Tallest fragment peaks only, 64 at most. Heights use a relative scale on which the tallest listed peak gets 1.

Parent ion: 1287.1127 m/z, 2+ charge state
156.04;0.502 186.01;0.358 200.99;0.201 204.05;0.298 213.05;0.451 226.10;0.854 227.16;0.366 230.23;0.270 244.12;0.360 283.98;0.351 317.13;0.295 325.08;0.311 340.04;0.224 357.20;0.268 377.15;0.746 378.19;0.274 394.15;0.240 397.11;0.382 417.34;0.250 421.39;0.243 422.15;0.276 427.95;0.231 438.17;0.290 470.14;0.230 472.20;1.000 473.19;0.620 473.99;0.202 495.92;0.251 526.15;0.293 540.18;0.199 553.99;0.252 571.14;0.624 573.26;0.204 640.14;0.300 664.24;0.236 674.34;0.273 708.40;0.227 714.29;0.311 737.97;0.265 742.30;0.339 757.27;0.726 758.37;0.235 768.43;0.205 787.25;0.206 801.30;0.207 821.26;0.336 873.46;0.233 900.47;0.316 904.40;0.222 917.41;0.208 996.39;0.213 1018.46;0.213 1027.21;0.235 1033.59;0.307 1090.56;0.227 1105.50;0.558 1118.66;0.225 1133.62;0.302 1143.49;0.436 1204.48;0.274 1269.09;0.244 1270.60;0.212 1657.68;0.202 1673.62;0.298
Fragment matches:
y1 +H	156.04
y2 +G	213.05
y5 +DEN	571.14
y7 +SV	757.27
y8 +F	904.40
y15	1673.62
b2 +KD	244.12
b4 +PE	470.14
b6 +GL	640.14
b7 +F	787.25
b8 +L	900.47
b10 +QD	1143.49
y4-H2O	438.17
b2-H2O	226.10
y7 isotope	758.37
Top candidate: KDPEGLFLQDNIVAEFSVDENGH 0.99
Calculated mass: 2572.2082 Da
Error: +1.0 ppm
Share of listed intensity explained: 29%
Backbone bonds with an ion: 11 of 22
Measured neutral mass: 2572.211 Da
Peptide ends: one end was not made by the enzyme
Stretches of unproven order: K1-D2, P3-E4, G5-L6, Q9-D10, N11-E15, S17-V18, D19-N21

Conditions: The enzyme used for digestion was trypsin. The data were collected using HCD fragmentation. Fragments were measured at unit resolution, so match them within 0.5 m/z.